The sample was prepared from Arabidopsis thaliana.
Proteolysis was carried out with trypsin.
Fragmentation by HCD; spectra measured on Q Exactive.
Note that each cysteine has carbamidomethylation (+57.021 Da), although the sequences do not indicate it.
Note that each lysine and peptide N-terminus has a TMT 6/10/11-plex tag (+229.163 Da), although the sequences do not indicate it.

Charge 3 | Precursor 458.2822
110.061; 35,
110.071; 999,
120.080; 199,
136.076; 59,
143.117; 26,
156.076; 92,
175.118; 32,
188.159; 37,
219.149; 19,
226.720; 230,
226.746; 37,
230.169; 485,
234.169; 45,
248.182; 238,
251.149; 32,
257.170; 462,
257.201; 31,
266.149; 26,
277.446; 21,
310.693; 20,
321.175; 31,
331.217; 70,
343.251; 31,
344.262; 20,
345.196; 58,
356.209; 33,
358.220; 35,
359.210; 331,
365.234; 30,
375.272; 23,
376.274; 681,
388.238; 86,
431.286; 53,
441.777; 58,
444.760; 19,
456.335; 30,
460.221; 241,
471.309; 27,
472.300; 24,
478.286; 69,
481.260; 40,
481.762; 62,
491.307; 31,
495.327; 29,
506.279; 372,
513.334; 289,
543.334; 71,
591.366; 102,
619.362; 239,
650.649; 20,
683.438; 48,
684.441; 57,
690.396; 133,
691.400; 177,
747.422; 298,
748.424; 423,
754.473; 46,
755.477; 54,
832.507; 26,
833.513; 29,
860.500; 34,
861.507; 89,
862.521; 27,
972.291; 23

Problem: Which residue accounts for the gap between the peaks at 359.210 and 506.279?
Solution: With a residue mass of 147.068, phenylalanine (F) matches the gap of 147.069.

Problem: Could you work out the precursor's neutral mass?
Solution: It comes to 1371.825 Da, via (m/z − 1.00728) × 3.

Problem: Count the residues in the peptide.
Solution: It has 8 residues.

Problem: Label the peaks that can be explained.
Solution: 376.274 y1 +K | 513.334 y2 +H | 257.170 y2++ | 683.438 y4 +GL | 754.473 y5 +A | 359.210 b1 +E | 506.279 b2 +F | 619.362 b3 +I | 690.396 b4 +A | 747.422 b5 +G | 860.500 b6 +L | 495.327 y2-H2O | 331.217 a1 | 478.286 a2 | 591.366 a3 | 832.507 a6 | 251.149 internal-LH | 110.071 Imm-H | 120.080 Imm-F | 230.169 intact tag

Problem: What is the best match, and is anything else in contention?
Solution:
1) EFIAGLHK, probability 0.99

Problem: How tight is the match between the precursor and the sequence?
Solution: The calculated value is m/z 458.2833, and the resulting error is -2.4 ppm.

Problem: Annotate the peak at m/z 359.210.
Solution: The peak at m/z 359.210 is the ion b1, which here means the first residue (E), charge 1+.